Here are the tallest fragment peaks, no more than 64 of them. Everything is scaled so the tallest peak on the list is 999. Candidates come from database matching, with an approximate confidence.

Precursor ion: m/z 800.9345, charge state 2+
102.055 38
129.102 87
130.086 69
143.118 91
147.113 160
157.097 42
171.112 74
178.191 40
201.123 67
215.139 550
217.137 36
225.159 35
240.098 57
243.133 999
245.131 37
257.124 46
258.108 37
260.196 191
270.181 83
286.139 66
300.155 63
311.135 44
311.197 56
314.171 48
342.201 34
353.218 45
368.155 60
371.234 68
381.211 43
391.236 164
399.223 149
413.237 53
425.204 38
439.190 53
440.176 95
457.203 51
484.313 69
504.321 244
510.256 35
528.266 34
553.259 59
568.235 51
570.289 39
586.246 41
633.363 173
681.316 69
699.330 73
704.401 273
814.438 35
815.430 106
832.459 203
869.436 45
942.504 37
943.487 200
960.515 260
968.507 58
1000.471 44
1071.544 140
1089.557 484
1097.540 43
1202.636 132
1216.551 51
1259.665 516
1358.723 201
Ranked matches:
* LEVGLEQQAELMLK (firm)
PTMs: none; Chemical formula: C70H121N17O23S; Precursor mass error: +0.2 ppm; Intensity explained: 83%; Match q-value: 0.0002; Observed mass: 1599.854 Da; Residues whose order the peaks leave open: L1-E2
Ion assignments: 243.133 -> b2, 215.139 -> a2, 1259.665 -> y11, 1089.557 -> y9, 704.401 -> y6, 960.515 -> y8, 504.321 -> y4, 832.459 -> y7, 1358.723 -> y12, 943.487 -> y8-NH3, 260.196 -> y2, 633.363 -> y5, 391.236 -> y3, 147.113 -> y1, 399.223 -> b4, 1071.544 -> y9-H2O, 1202.636 -> y10, 815.430 -> y7-NH3, 143.118 -> int(GL-CO), 129.102 -> y1-H2O, 270.181 -> int(VGL), 171.112 -> int(GL), 130.086 -> y1-NH3, 286.139 -> int(EVG), 300.155 -> int(GLE), 968.507 -> b9, 240.098 -> int(EQ-H2O), 457.203 -> int(EQQA), 314.171 -> int(AEL), 257.124 -> int(QQ), 1097.540 -> b10, 381.211 -> b4-H2O, 157.097 -> int(VG), 102.055 -> imm. E, 258.108 -> int(EQ), 245.131 -> int(LM), 942.504 -> y8-H2O, 217.137 -> int(LM-CO), 342.201 -> b3

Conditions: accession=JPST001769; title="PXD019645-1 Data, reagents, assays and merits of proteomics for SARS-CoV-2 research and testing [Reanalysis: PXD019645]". The proteins were cleaved with trypsin. Mass spectrometer used: Orbitrap Fusion Lumos.